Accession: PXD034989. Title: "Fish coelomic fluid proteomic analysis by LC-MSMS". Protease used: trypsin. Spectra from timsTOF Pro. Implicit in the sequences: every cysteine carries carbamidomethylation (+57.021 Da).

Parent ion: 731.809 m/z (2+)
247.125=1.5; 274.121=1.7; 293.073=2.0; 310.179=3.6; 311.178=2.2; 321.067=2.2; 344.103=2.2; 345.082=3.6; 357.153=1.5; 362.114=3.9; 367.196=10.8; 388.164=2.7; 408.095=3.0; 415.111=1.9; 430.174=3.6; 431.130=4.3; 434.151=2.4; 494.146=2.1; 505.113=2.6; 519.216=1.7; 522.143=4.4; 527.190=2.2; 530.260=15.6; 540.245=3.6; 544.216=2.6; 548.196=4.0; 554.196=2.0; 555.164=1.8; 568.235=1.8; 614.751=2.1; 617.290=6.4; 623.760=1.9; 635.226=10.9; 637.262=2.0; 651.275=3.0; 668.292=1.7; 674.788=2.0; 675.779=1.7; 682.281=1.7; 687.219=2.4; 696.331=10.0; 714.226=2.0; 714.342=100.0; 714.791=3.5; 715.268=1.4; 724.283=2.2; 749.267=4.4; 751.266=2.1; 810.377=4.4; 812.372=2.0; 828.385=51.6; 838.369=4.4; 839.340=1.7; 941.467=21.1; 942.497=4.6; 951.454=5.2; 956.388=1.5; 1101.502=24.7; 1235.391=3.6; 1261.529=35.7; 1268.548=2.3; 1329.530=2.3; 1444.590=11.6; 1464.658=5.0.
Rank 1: NSCCLNPSYGYK
Certainty: almost certain
Monoisotopic mass: 1461.6017 Da; Matched intensity: 76%; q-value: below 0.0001; Observed mass: 1461.603 Da
Peak labels:
- internal CL, 274.121
- internal CC-CO, 293.073
- y2, 310.179
- internal CC, 321.067
- b3-H2O, 344.103
- b3-NH3, 345.082
- b3, 362.114
- y3, 367.196
- internal CLN, 388.164
- internal CCL, 434.151
- a4, 494.146
- b4-NH3, 505.113
- b4, 522.143
- y4, 530.260
- internal CCLN, 548.196
- internal PSYGY, 568.235
- y5, 617.290
- b5, 635.226
- y11 2+, 674.788
- y6-H2O, 696.331
- y6, 714.342
- b6, 749.267
- y7-H2O, 810.377
- y7, 828.385
- y8, 941.467
- y9, 1101.502
- y10, 1261.529